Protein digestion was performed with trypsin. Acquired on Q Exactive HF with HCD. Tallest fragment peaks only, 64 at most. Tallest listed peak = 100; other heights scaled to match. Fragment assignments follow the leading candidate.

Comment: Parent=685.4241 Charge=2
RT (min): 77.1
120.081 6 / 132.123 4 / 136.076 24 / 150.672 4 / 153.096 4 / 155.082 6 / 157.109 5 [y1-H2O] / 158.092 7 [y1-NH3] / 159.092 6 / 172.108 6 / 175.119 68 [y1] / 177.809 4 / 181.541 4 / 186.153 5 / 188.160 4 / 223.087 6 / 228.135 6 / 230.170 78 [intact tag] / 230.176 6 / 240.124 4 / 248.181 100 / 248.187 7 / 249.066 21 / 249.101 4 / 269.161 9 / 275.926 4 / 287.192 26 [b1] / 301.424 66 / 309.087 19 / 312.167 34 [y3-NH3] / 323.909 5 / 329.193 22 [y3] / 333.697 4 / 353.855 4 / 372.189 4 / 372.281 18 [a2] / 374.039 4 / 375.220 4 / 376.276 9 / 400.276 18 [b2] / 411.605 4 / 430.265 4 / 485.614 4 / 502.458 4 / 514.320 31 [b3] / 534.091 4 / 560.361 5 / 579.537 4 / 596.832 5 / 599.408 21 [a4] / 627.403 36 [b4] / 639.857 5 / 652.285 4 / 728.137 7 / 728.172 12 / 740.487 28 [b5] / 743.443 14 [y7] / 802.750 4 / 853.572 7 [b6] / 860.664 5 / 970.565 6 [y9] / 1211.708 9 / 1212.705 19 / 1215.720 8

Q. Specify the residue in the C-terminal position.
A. Arginine, i.e. R.

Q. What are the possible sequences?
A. (+229.16)-GINILISTPGR [99%]

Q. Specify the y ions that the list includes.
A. y1, y3, y7 and y9.

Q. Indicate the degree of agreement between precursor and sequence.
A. Computed m/z 685.4219, giving +3.3 ppm error.

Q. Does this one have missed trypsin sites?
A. Zero.

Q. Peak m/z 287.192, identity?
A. m/z 287.192 is identified as b1, representing the first residue (G), charge 1+.